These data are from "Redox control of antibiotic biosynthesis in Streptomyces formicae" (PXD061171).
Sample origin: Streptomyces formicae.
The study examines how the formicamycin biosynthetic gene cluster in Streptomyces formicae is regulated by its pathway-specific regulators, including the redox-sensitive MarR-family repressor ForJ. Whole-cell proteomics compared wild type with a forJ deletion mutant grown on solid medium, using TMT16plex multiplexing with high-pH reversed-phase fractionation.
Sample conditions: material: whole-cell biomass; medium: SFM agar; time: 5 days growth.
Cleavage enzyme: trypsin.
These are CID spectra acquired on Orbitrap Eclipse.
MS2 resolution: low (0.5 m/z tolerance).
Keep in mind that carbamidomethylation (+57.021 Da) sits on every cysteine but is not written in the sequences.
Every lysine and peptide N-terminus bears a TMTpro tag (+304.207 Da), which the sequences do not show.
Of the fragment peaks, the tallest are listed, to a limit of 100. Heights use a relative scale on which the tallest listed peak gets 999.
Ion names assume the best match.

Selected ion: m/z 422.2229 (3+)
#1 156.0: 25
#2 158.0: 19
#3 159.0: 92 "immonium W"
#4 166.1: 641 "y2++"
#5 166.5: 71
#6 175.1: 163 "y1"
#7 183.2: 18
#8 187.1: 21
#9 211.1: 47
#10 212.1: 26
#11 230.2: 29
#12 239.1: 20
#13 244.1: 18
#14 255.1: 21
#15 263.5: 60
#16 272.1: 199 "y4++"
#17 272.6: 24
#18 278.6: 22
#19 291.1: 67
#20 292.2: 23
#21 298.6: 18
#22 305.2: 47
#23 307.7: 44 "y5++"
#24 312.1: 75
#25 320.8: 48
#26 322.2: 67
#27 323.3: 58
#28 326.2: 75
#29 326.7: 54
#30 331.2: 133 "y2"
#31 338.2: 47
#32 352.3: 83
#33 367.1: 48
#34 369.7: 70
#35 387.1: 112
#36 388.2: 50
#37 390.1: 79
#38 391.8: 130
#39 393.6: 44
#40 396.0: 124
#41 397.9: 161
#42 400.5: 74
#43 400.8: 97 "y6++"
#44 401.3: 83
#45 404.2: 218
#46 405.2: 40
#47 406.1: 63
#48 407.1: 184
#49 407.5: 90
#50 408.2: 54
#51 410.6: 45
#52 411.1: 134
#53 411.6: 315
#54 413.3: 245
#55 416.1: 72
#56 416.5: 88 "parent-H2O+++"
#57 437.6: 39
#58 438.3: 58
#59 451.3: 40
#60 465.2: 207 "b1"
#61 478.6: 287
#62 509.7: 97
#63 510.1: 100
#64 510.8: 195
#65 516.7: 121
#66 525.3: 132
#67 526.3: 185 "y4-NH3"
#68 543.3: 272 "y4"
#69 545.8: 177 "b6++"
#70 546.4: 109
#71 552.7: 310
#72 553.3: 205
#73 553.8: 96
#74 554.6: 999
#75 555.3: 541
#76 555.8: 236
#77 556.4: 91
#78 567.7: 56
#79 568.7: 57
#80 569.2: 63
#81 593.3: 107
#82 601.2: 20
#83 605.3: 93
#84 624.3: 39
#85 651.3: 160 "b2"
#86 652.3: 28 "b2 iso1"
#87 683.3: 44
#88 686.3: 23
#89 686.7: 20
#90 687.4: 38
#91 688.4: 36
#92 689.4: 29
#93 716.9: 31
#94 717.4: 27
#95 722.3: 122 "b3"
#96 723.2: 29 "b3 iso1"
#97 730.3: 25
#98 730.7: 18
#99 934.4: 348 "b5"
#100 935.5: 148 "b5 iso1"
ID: CWAPDRR - 0.99
Modifications: only the fixed ones | Formula: C48[13C]7H86N16[15N]2O14S | Precursor mass error: +0.1 ppm | Bonds covered: 5 of 6 | Protein's organism: Streptomyces formicae